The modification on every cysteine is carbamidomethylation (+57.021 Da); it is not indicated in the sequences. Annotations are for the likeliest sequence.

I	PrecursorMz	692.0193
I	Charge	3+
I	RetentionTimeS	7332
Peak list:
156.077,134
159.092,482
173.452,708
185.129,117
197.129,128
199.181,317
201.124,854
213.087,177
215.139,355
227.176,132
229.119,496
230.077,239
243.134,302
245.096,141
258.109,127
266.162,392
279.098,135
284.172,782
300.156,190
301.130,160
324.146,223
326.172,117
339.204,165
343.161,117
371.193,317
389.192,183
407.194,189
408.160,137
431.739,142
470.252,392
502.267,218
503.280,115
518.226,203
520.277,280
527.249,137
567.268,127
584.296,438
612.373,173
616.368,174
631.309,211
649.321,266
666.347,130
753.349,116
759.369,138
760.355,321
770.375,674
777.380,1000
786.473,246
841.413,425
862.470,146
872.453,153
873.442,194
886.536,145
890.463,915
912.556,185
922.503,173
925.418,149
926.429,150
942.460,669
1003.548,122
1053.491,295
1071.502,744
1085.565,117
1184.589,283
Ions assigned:
284.172: y2 +HK
470.252: y3 +W
584.296: y4 +N
770.375: y5 +W
841.413: y6 +A
942.460: y7 +T
1071.502: y8 +E
1184.589: y9 +I
279.098: b2 +YD
407.194: b3 +K
520.277: b4 +L
649.321: b5 +E
777.380: b6 +Q
389.192: b6^2+
890.463: b7 +I
1003.548: b8 +I
266.162: y2-H2O
567.268: y4-NH3
753.349: y5-NH3
1053.491: y8-H2O
527.249: y8-H2O^2+
631.309: b5-H2O
759.369: b6-H2O
760.355: b6-NH3
872.453: b7-H2O
873.442: b7-NH3
862.470: a7
199.181: int. II-CO
215.139: int. LE-CO
227.176: int. II
243.134: int. LE
258.109: int. EQ
301.130: int. WN
324.146: int. WH
371.193: int. LEQ
159.092: W immonium
Sequences that fit:
#1 YDKLEQIIETAWNWHK | firm
Modifications: none
Calculated monoisotopic mass: 2073.0320 Da
Mass error: +2.0 ppm
Intensity explained: 67%
Bonds covered: 13 of 15
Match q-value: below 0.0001
From protein: UDP-glucose 4-epimerase (galE, D5RCY1)
Organism: Fusobacterium nucleatum
Neutral mass: 2073.036 Da

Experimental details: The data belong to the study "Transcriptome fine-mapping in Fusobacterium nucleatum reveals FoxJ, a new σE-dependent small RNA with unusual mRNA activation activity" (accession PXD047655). Biological source: Fusobacterium nucleatum subsp. nucleatum ATCC 23726. Digestion of the proteins employed trypsin. Instrument: Orbitrap Fusion, HCD.